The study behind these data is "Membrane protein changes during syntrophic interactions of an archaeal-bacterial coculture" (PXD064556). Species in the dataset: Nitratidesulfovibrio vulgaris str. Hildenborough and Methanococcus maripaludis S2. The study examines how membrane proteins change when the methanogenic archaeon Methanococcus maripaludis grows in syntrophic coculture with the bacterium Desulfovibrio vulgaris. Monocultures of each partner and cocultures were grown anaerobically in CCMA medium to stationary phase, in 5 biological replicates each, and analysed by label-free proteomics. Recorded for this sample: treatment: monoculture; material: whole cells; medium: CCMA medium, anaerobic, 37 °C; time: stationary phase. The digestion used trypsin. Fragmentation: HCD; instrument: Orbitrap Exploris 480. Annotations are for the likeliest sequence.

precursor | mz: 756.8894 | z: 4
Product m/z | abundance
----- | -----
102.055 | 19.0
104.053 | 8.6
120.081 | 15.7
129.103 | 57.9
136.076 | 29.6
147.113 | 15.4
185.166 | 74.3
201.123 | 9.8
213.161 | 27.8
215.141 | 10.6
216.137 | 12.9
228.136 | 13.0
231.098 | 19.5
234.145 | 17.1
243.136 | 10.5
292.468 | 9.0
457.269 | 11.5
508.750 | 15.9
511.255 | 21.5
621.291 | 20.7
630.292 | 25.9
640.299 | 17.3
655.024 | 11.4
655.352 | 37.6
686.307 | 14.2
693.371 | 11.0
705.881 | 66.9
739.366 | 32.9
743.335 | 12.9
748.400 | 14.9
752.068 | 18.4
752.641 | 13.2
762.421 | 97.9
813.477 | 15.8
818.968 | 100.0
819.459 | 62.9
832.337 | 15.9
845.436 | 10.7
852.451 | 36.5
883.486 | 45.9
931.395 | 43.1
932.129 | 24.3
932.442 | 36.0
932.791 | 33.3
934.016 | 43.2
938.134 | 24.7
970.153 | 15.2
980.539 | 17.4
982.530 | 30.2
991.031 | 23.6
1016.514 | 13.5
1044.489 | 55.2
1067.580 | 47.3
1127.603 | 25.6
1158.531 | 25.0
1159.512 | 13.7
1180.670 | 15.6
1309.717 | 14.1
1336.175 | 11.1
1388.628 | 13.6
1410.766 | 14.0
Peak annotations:
147.113 y1
234.145 y2
511.255 y4
640.299 y5
739.366 y6
852.451 y7
980.539 y8
1067.580 y9
1180.670 y10
1309.717 y11
655.352 y11(2+)
1410.766 y12
705.881 y12(2+)
762.421 y13(2+)
818.968 y14(2+)
883.486 y15(2+)
934.016 y16(2+)
991.031 y17(2+)
845.436 y22(3+)
938.134 y24(3+)
213.161 b2
743.335 b6
931.395 b8
1044.489 b9
1158.531 b10
630.292 b11(2+)
1388.628 b12
129.103 y1-H2O
216.137 y2-H2O
982.530 y17-NH3(2+)
621.291 b11-H2O(2+)
686.307 b12-NH3(2+)
185.166 a2
752.641 parent-NH3(4+)
201.123 internal IS
215.141 internal LT
228.136 internal LN
231.098 internal TE
243.136 internal EI
457.269 internal TEIL
102.055 immonium E
104.053 immonium M
136.076 immonium Y
Call: VLYDHDMGLNTEILTEISKLVENYSK, 99%
Formula: C134H214N32O45S
Calculated monoisotopic mass: 3023.5162 Da
Precursor error: +4.1 ppm
Explained intensity: 78%
Bonds covered: 20 of 25
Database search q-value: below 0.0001
Protein's organism: Methanococcus maripaludis
Precursor neutral mass: 3023.528 Da